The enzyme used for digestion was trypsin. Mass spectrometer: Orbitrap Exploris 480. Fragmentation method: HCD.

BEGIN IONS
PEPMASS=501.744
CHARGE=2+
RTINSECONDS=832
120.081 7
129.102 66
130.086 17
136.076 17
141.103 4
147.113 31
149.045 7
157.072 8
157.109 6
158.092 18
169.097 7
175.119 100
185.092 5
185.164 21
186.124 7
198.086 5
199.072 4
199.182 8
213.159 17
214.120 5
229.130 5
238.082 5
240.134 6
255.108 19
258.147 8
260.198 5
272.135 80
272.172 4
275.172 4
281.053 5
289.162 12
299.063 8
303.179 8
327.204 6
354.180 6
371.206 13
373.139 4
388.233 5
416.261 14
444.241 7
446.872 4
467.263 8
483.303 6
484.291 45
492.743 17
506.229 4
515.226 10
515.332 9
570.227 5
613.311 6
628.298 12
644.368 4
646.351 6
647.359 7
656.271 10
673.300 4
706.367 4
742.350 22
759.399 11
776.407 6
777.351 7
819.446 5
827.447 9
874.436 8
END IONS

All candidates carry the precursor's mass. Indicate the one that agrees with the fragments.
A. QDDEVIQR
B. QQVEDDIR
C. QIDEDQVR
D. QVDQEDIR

A, which is QDDEVIQR.

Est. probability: 0.99
What each peak is:
ion	m/z
y1	175.12
y1-17	158.09
precursor-18^2	492.74
y3	416.26
y6	759.40
y4	515.33
y2	303.18
y7	874.44
y1-18	157.11
y5	644.37